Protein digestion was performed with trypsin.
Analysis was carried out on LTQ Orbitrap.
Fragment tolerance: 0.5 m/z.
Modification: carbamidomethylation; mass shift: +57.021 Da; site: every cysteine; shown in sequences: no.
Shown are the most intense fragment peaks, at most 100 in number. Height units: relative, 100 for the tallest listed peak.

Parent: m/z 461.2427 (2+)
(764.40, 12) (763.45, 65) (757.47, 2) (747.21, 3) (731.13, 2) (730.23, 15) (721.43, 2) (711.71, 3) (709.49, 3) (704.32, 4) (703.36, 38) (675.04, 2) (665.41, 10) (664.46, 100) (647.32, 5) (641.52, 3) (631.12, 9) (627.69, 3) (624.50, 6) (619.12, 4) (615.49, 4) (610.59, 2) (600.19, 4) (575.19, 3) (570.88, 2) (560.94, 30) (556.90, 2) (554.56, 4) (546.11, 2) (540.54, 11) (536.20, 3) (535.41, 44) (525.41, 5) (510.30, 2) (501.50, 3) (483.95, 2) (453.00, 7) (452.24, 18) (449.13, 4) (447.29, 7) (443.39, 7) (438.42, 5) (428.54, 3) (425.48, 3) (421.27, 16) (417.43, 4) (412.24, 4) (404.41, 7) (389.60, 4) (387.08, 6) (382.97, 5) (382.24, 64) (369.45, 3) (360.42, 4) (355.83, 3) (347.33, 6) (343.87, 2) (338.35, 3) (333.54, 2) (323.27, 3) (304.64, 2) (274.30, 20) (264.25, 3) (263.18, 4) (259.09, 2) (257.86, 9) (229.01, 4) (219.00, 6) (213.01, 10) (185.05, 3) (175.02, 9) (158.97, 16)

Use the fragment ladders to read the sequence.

The precursor has m/z 461.2427 and charge 2+, which gives a neutral mass of 920.471 Da.

For the y series, read from the C-terminus and start from water plus a proton (19.018):
y1 175.02: +156.00 = R
y2 274.30: +99.28 = V
y3 421.27: +146.97 = F
y4 535.41: +114.14 = N
y5 664.46: +129.05 = E
y6 763.45: +98.99 = V
Last y -> MH+ (whole peptide): 158.03 = maybe A + S, or G + T; order not shown

For the b series, read from the N-terminus and start from a proton (1.007):
b2 158.97: +157.96 = maybe A + S, or G + T; order not shown
b4 387.08: +228.11 = maybe D + L/I, or E + V, or M + P, or N + N; order not shown

The steps fix (157.96 Da)VENFVR, where a mass stands for residues that they leave open.

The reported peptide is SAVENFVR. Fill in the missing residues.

157.96 = SA (calculated 158.069)
Whole peptide: calculated 920.472 Da, measured 920.471.

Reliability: 0.99
Explained peaks: 175.02 = y1, 274.30 = y2, 421.27 = y3, 535.41 = y4, 664.46 = y5, 763.45 = y6, 382.24 = y6²⁺, 158.97 = b2, 387.08 = b4, 647.32 = y5-NH3, 730.23 = b7-NH3, 452.24 = parent-H2O²⁺, 665.41 = y5 iso1, 731.13 = b7-NH3 iso1, 764.40 = y6 iso1